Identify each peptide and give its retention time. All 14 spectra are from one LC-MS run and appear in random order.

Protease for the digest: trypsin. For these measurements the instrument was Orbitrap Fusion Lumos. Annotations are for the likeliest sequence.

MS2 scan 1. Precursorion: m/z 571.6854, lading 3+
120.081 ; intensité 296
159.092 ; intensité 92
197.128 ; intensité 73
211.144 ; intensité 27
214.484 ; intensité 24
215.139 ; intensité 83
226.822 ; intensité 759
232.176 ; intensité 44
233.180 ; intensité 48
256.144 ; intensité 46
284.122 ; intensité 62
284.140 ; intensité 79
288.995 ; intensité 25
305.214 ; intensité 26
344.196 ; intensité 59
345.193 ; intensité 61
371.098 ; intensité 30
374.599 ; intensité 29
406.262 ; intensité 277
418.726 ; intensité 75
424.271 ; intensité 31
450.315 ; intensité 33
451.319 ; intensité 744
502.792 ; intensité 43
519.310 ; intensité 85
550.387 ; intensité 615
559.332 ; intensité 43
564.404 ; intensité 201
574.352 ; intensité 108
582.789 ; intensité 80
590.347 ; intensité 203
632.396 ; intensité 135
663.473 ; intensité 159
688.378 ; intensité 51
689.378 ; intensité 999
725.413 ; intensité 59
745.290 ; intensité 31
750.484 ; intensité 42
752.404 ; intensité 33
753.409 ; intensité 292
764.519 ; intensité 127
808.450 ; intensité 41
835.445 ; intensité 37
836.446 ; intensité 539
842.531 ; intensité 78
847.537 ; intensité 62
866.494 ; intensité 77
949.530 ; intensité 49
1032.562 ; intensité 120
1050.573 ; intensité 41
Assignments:
120.081 → F immonium
197.128 → int. LT-H2O
215.139 → int. LT
284.122 → int. PAD
305.214 → intact tag
406.262 → b1
451.319 → y1
550.387 → y2
574.352 → b3
663.473 → y3
689.378 → b4
764.519 → y4
808.450 → a5
836.446 → b5
949.530 → b6
1032.562 → b7-H2O
1050.573 → b7
Possible identities:
- [TMTpro]-TPADFLTLVK[TMTpro] (very high)
Eluted at 87.7 min

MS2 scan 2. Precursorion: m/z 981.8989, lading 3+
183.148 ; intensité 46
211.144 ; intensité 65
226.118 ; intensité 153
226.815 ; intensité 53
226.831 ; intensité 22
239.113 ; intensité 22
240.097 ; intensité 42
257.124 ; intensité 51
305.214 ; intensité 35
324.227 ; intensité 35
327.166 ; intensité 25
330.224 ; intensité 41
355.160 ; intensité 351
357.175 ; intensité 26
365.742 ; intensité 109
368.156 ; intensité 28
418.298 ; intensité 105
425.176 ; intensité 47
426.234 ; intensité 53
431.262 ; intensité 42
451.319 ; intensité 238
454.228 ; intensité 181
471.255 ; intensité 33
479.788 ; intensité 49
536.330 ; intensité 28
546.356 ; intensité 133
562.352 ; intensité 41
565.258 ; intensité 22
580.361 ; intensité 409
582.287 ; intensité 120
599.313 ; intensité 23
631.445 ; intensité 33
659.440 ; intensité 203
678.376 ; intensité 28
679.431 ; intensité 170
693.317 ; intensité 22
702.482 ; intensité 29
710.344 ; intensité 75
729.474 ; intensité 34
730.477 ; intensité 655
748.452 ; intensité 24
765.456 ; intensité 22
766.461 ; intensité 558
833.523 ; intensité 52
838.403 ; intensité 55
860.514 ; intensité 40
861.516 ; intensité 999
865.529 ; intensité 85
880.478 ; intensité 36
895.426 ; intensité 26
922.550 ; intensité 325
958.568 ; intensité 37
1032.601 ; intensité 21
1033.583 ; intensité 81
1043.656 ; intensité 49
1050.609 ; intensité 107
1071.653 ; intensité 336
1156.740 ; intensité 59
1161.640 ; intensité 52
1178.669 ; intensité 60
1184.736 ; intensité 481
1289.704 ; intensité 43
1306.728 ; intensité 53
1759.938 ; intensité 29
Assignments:
183.148 → int. PL-CO
211.144 → int. PL
226.118 → int. PQ
257.124 → int. QQ
305.214 → intact tag
324.227 → int. PLL
355.160 → int. PQE
357.175 → int. QEV
418.298 → b1
451.319 → y1
454.228 → int. PQEV
546.356 → b2
562.352 → y2-H2O
580.361 → y2
582.287 → int. PQEVQ
631.445 → a3
659.440 → b3
678.376 → int. PLLPQE
679.431 → y3
702.482 → a4
710.344 → int. PQEVQQ
730.477 → b4
748.452 → y4-H2O
766.461 → y4
833.523 → a5
861.516 → b5
865.529 → y5
880.478 → y13^2+
922.550 → y6
958.568 → b6
1032.601 → y7-H2O
1033.583 → y7-NH3
1043.656 → a7
1050.609 → y7
1071.653 → b7
1156.740 → a8
1161.640 → y8-NH3
1178.669 → y8
1184.736 → b8
1289.704 → y9-NH3
1306.728 → y9
1759.938 → y13
Possible identities:
- [TMTpro]-LQLAMPLLPQEVQQQGVSVEK[TMTpro] (very high)
Eluted at 87.8 min

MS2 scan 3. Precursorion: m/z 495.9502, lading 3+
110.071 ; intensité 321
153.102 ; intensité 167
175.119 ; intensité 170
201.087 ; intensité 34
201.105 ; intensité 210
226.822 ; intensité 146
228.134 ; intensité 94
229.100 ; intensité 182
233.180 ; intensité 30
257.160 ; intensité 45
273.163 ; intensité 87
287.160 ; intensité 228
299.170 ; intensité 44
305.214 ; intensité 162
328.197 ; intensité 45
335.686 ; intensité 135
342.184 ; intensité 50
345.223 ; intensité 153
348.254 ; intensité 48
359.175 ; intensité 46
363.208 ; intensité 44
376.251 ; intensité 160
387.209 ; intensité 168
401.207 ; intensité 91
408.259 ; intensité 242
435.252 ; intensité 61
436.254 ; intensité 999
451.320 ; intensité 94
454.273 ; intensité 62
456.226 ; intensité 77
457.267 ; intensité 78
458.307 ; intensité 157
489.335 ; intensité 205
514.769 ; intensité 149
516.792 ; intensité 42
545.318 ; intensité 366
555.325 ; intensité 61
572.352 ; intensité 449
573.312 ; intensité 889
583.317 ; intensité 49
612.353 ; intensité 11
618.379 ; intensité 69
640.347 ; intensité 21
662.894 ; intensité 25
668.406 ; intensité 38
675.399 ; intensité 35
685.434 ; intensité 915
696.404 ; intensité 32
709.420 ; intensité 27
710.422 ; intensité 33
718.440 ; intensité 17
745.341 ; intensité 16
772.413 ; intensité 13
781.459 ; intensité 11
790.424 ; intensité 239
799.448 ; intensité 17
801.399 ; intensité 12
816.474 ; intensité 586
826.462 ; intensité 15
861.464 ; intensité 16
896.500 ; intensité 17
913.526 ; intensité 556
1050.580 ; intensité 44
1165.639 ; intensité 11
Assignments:
110.071 → H immonium
175.119 → y1
201.105 → int. PM-CO
228.134 → int. LN
229.100 → int. PM
257.160 → y2-NH3
287.160 → b2^2+
299.170 → int. NIA
305.214 → intact tag
328.197 → y3-NH3
335.686 → b3^2+
342.184 → int. PML
345.223 → y3
359.175 → int. MLN
401.207 → b4^2+
408.259 → a1
436.254 → b1
456.226 → int. PMLN
457.267 → y8^2+
458.307 → y4
514.769 → b6^2+
545.318 → a2
555.325 → y5-NH3
572.352 → y5
573.312 → b2
640.347 → int. PMLNIA
668.406 → y6-NH3
685.434 → y6
799.448 → y7-NH3
801.399 → b4
816.474 → y7
896.500 → y8-NH3
913.526 → y8
1050.580 → y9
Possible identities:
- [TMTpro]-MHPMLNIAVR (very high)
Eluted at 63.3 min

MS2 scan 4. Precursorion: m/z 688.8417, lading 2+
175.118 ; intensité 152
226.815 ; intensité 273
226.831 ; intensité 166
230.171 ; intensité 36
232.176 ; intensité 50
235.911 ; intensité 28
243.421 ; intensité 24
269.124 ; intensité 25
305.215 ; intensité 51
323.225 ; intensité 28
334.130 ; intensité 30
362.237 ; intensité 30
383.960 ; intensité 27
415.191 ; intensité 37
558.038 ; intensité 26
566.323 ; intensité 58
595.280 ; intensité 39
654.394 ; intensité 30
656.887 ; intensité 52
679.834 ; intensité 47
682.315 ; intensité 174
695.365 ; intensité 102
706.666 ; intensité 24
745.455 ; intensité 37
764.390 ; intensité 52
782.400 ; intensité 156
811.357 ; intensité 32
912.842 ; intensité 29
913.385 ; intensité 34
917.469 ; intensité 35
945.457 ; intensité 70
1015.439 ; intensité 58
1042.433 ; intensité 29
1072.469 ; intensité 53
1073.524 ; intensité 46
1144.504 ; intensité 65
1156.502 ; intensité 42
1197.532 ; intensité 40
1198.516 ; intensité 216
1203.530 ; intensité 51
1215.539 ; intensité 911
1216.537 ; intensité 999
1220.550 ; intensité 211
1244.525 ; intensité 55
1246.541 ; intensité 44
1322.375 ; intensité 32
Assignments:
175.118 → y1
305.215 → intact tag
362.237 → b1
415.191 → y3-NH3
566.323 → b3
595.280 → y4
679.834 → precursor-H2O^2+
682.315 → y5
695.365 → b4
764.390 → b5-H2O
782.400 → b5
811.357 → y6
917.469 → a6
945.457 → b6
1015.439 → y8
1073.524 → b7
Possible identities:
- [TMTpro]-GGFESYQER (very high)
Eluted at 43.3 min

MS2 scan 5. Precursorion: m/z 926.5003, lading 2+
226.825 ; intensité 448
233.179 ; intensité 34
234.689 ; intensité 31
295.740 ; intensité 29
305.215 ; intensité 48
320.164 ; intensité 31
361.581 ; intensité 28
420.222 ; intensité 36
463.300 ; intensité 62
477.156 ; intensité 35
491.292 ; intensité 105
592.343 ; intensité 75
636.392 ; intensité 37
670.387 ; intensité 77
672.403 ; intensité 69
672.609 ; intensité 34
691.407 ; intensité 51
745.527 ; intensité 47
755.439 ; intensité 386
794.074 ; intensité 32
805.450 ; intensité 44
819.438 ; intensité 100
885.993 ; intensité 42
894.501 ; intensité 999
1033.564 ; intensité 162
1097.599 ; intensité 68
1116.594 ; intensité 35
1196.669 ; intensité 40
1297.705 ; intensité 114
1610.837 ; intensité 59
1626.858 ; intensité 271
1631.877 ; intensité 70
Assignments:
305.215 → intact tag
463.300 → a1
491.292 → b1
592.343 → b2
672.403 → y6
691.407 → b3
755.439 → y7-CH4SO
805.450 → b4
819.438 → y7
894.501 → precursor-CH4SO^2+
1033.564 → b6
1097.599 → y10-CH4SO
1116.594 → b7-CH4SO
1196.669 → y11-CH4SO
1297.705 → y12-CH4SO
Possible identities:
- [TMTpro]-WTVNLDM[Oxidation]PSLSLR (very high)
Eluted at 82.0 min

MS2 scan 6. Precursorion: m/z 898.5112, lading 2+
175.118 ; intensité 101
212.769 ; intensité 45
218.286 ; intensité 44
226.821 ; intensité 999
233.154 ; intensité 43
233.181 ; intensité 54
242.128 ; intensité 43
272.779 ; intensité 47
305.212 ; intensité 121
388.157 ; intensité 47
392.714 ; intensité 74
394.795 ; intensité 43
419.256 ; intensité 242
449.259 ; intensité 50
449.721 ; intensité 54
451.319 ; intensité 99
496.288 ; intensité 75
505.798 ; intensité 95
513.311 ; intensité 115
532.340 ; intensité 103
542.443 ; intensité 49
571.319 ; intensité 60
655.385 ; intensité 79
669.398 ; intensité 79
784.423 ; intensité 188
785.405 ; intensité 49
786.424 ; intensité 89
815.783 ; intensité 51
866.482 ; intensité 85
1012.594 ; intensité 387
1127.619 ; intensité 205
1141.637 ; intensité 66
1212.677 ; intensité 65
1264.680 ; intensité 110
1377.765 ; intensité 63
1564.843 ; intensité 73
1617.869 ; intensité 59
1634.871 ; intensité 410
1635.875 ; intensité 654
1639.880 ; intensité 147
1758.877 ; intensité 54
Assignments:
175.118 → y1
305.212 → intact tag
419.256 → b1
496.288 → y5-NH3
513.311 → y5
532.340 → b2
571.319 → b7^2+
655.385 → y7
669.398 → b3
784.423 → b4
786.424 → y8
1012.594 → y10
1127.619 → y11
1141.637 → b7
1212.677 → b8
1264.680 → y12
1377.765 → y13
Possible identities:
- [TMTpro]-NLHDLLMAAPAGLR (very high)
Eluted at 79.9 min

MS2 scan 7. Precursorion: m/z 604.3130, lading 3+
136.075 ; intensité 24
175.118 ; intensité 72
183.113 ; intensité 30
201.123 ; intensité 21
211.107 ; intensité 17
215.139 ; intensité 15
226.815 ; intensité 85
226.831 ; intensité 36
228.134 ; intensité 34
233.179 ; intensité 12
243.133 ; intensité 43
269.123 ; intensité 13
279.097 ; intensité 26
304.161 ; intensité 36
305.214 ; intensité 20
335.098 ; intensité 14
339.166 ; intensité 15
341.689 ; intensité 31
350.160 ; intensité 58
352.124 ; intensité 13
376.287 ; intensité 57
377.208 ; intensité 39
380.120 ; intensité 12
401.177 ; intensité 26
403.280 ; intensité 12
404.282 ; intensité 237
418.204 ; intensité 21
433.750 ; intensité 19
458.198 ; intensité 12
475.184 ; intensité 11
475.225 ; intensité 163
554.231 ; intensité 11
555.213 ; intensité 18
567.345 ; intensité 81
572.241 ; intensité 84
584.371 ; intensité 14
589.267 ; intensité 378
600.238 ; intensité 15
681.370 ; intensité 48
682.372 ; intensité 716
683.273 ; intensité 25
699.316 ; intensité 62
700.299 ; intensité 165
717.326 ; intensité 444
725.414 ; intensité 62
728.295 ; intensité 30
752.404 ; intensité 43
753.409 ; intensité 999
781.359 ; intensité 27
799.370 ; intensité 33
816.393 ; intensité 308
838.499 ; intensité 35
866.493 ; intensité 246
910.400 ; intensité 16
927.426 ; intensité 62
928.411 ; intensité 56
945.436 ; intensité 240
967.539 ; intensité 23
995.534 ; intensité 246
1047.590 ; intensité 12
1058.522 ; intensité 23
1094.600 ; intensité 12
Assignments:
136.075 → Y immonium
175.118 → y1
215.139 → int. LE-CO
228.134 → int. VQ
243.133 → int. LE
279.097 → int. YD
304.161 → y2
305.214 → intact tag
350.160 → y6-H2O^2+
376.287 → a1
401.177 → y3-NH3
404.282 → b1
418.204 → y3
458.198 → y4-NH3
475.225 → y4
567.345 → b2
572.241 → y5-NH3
589.267 → y5
682.372 → b3
699.316 → y6-H2O
700.299 → y6-NH3
717.326 → y6
725.414 → a4
753.409 → b4
799.370 → y7-NH3
816.393 → y7
838.499 → a5
866.493 → b5
927.426 → y8-H2O
928.411 → y8-NH3
945.436 → y8
967.539 → a6
995.534 → b6
1058.522 → y9
1094.600 → b7
Possible identities:
- [TMTpro]-VYDALEVQNGNER (very high)
Eluted at 59.2 min

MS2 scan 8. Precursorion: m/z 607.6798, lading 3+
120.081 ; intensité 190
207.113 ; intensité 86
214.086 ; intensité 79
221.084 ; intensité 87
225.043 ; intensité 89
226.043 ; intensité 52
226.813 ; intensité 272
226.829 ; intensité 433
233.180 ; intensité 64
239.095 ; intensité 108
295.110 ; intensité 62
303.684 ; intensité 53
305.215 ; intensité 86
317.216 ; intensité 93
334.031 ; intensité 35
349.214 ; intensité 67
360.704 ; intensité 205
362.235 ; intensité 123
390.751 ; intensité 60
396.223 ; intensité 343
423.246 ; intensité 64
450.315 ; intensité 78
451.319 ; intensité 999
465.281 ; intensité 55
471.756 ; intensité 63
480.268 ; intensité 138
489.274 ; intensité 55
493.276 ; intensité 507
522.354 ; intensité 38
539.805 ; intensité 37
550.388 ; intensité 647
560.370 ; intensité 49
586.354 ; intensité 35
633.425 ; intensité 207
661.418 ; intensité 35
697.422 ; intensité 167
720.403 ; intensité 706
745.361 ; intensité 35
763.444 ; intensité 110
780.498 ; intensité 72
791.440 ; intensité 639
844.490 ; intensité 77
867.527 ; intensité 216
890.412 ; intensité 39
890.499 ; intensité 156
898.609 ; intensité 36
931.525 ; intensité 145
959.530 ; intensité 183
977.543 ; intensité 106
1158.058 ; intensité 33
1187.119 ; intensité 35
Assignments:
120.081 → F immonium
295.110 → int. FM[Oxidation]
305.215 → intact tag
317.216 → y3-CH4SO^2+
349.214 → y3^2+
362.235 → b1
451.319 → y1
465.281 → a2
493.276 → b2
550.388 → y2
633.425 → y3-CH4SO
697.422 → y3
720.403 → b4
763.444 → a5
780.498 → y4-CH4SO
791.440 → b5
844.490 → y4
867.527 → y5-CH4SO
890.499 → b6
931.525 → y5
959.530 → b7-H2O
977.543 → b7
Possible identities:
- [TMTpro]-GMINAVSFM[Oxidation]VK[TMTpro] (very high)
Eluted at 77.5 min

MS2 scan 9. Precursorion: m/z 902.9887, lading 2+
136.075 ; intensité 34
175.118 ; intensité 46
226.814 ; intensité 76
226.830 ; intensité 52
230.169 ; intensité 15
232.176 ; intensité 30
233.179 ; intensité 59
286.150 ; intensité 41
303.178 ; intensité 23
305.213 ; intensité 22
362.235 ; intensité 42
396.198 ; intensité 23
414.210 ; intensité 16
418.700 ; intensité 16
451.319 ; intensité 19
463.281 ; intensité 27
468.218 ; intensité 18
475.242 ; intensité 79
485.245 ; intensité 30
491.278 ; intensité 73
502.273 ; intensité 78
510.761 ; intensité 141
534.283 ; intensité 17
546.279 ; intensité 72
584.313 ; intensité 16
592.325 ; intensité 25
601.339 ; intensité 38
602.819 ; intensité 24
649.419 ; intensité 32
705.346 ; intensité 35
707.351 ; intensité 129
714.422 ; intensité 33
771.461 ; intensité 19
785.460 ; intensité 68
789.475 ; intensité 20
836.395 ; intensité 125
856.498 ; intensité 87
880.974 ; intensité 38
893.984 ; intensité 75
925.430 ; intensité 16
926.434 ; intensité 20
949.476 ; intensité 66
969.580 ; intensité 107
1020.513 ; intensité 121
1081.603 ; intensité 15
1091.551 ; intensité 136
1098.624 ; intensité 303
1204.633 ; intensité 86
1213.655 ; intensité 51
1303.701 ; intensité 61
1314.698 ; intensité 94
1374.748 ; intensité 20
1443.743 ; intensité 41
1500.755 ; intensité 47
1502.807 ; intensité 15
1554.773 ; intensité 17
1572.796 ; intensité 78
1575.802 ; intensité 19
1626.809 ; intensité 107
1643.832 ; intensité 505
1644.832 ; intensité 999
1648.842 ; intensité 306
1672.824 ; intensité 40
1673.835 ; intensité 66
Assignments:
175.118 → y1
286.150 → y2-NH3
303.178 → y2
305.213 → intact tag
362.235 → b1
414.210 → y3-NH3
463.281 → a2
485.245 → y4-NH3
491.278 → b2
502.273 → y4
584.313 → y5-NH3
592.325 → b3
601.339 → y5
707.351 → b4
714.422 → y6
785.460 → y7
836.395 → b5
856.498 → y8
893.984 → precursor-H2O^2+
949.476 → b6
969.580 → y9
1020.513 → b7
1081.603 → y10-NH3
1091.551 → b8
1098.624 → y10
1204.633 → b9
1213.655 → y11
1303.701 → b10
1314.698 → y12
1374.748 → b11
1443.743 → y13
1502.807 → b12
Possible identities:
- [TMTpro]-GETDELAALVAQQR (very high)
Eluted at 71.2 min

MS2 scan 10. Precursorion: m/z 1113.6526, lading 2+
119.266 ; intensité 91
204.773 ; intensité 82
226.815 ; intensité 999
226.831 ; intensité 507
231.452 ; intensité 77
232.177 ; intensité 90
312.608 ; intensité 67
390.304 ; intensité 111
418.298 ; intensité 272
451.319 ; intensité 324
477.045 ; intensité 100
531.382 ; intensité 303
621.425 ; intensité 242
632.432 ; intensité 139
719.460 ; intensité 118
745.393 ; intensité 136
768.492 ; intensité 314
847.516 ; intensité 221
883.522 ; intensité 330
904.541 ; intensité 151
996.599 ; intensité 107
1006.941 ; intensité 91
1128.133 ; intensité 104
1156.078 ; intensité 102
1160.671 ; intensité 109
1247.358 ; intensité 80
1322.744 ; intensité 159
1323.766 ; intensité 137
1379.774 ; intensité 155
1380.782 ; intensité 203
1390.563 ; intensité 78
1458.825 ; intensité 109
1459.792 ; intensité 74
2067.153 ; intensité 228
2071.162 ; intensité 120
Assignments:
390.304 → a1
418.298 → b1
451.319 → y1
531.382 → b2
621.425 → y3
632.432 → b3
719.460 → b4
768.492 → y4
847.516 → b5
883.522 → y5
904.541 → b6
996.599 → y6
1322.744 → y10
1379.774 → y11
1380.782 → y11 iso1
1458.825 → b12
Possible identities:
- [TMTpro]-LLTSQGPGTAIDFGLK[TMTpro] (very high)
Eluted at 85.3 min

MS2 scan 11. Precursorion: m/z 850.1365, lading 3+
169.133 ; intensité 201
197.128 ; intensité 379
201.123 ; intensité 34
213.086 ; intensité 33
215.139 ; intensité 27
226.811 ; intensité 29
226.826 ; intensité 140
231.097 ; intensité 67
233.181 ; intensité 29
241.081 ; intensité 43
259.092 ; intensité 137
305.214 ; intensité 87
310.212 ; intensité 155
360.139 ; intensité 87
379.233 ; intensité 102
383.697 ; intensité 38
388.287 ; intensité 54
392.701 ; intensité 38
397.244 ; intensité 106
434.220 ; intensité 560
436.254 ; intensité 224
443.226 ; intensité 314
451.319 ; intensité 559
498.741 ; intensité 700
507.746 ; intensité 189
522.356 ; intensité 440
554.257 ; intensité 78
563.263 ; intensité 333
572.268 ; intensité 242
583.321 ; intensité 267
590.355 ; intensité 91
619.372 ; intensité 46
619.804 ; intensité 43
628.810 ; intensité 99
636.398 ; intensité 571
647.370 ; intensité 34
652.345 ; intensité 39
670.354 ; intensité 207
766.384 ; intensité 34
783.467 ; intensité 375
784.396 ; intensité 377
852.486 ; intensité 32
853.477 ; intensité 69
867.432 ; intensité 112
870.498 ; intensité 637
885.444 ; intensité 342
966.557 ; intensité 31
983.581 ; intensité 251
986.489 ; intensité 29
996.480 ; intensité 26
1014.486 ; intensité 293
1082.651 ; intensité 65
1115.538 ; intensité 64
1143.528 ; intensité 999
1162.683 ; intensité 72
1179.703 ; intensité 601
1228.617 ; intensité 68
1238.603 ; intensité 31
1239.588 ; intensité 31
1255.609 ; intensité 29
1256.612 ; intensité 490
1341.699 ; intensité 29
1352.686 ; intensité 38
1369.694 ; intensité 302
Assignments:
169.133 → int. PV-CO
197.128 → int. PV
201.123 → int. IS
213.086 → int. TE-H2O
231.097 → int. TE
241.081 → int. EE-H2O
259.092 → int. EE
305.214 → intact tag
310.212 → int. LPV
360.139 → int. TEE
397.244 → int. PVIS
436.254 → b1
451.319 → y1
522.356 → y2
583.321 → b2
590.355 → y8^2+
619.372 → y3-NH3
636.398 → y3
652.345 → b3-H2O
670.354 → b3
766.384 → b4-H2O
783.467 → y4
784.396 → b4
852.486 → y5-H2O
853.477 → y5-NH3
867.432 → b5-H2O
870.498 → y5
885.444 → b5
966.557 → y6-NH3
983.581 → y6
986.489 → a6
996.480 → b6-H2O
1014.486 → b6
1082.651 → y7
1115.538 → a7
1143.528 → b7
1162.683 → y8-NH3
1179.703 → y8
1228.617 → a8
1238.603 → b8-H2O
1239.588 → b8-NH3
1256.612 → b8
1341.699 → a9
1369.694 → b9
Possible identities:
- [TMTpro]-MFSNTEELLPVISFNAK[TMTpro] (very high)
Eluted at 91.2 min

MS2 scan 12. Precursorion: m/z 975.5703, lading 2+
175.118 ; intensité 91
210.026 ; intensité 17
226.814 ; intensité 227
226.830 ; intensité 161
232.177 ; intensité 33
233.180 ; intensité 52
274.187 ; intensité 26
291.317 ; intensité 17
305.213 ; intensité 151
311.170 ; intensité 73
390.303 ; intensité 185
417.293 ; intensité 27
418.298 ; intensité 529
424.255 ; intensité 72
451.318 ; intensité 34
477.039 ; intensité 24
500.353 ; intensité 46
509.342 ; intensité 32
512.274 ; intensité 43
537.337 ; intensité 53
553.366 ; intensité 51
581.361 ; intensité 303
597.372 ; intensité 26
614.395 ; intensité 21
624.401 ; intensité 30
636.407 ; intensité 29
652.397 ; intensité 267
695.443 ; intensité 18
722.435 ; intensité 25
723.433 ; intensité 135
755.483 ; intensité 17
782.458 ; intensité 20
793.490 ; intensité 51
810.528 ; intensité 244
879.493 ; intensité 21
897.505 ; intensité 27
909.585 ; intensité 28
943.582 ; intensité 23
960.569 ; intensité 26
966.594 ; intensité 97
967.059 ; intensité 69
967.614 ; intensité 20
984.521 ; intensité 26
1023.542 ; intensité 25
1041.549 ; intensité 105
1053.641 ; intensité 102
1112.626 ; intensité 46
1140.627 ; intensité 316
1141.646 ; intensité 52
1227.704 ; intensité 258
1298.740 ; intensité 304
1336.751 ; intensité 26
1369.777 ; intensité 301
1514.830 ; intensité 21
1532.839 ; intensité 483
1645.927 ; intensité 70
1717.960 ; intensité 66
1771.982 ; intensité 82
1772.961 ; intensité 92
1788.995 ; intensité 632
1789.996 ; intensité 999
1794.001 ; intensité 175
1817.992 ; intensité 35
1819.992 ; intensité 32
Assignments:
175.118 → y1
274.187 → y2
305.213 → intact tag
311.170 → int. PVN
390.303 → a1
418.298 → b1
424.255 → int. PVNL
500.353 → y4
537.337 → int. PVNLL
553.366 → a2
581.361 → b2
597.372 → y5-NH3
614.395 → y5
624.401 → a3
636.407 → int. PVNLLV
652.397 → b3
695.443 → a4
723.433 → b4
793.490 → y7-NH3
810.528 → y7
879.493 → b6-H2O
897.505 → b6
909.585 → y8
966.594 → y9
967.059 → precursor-NH3^2+
984.521 → b7
1023.542 → b8-H2O
1041.549 → b8
1053.641 → y10
1112.626 → a9
1140.627 → b9
1227.704 → y12
1298.740 → y13
1336.751 → b11
1369.777 → y14
1514.830 → y15-H2O
1532.839 → y15
Possible identities:
- [TMTpro]-LYAASSSGVPVNLLVR (very high)
Eluted at 82.7 min

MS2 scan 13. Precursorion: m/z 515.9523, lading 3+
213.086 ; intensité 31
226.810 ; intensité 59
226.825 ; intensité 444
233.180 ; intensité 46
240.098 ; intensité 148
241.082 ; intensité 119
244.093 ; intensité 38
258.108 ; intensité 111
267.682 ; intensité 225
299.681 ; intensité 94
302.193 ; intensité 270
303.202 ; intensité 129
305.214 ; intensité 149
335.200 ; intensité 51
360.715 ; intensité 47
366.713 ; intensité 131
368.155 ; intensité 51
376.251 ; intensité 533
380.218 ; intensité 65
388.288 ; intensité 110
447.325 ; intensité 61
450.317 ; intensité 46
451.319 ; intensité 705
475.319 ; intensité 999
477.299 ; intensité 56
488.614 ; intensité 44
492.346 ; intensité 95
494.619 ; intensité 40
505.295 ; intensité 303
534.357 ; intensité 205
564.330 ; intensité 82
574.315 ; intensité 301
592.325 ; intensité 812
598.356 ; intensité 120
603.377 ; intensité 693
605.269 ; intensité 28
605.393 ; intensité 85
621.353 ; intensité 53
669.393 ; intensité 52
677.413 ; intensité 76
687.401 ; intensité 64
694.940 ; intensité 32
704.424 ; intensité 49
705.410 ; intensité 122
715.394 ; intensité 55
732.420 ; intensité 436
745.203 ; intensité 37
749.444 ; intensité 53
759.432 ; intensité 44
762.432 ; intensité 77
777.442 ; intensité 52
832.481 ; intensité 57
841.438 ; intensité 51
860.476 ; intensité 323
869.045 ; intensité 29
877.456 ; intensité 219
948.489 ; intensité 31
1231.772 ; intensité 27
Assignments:
244.093 → int. GDA
267.682 → y2-CH4SO^2+
299.681 → y2^2+
303.202 → y3-CH4SO^2+
305.214 → intact tag
335.200 → y3^2+
376.251 → b1
451.319 → y1
477.299 → a2
494.619 → precursor-CH4SO^3+
505.295 → b2
534.357 → y2-CH4SO
564.330 → a3
574.315 → b3-H2O
592.325 → b3
598.356 → y2
605.393 → y3-CH4SO
669.393 → y3
677.413 → a4
687.401 → b4-H2O
705.410 → b4
762.432 → b5
777.442 → y5-CH4SO
841.438 → y5
877.456 → b6
948.489 → b7
Possible identities:
- [TMTpro]-AESIGDAM[Oxidation]K[TMTpro] (very high)
Eluted at 45.7 min

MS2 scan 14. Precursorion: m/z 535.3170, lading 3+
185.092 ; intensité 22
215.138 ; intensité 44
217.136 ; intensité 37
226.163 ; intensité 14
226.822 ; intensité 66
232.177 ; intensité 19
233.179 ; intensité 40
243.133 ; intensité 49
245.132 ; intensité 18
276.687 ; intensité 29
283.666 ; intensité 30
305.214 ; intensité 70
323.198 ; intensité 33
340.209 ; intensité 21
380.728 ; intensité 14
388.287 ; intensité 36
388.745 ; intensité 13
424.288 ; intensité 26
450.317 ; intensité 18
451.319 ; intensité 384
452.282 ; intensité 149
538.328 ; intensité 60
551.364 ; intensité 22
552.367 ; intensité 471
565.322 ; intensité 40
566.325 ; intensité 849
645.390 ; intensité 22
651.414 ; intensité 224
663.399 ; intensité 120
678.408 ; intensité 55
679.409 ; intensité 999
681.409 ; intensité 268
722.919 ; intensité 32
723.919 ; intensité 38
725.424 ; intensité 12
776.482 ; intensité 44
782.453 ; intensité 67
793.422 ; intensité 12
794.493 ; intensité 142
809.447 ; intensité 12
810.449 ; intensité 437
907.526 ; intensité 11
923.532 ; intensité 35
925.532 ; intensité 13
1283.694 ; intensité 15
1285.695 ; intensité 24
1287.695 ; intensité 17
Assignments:
215.138 → int. LE-CO
217.136 → int. LM-CO
226.163 → y1^2+
243.133 → int. LE
245.132 → int. LM
276.687 → y2^2+
305.214 → intact tag
388.745 → y4-H2O^2+
424.288 → a1
451.319 → y1
452.282 → b1
538.328 → a2
552.367 → y2
566.325 → b2
651.414 → a3
663.399 → y3-H2O
679.409 → b3
681.409 → y3
776.482 → y4-H2O
782.453 → a4
793.422 → b4-NH3
794.493 → y4
810.449 → b4
907.526 → y5-H2O
923.532 → b5
925.532 → y5
Possible identities:
- [TMTpro]-FNLMLETK[TMTpro] (very high)
Eluted at 82.0 min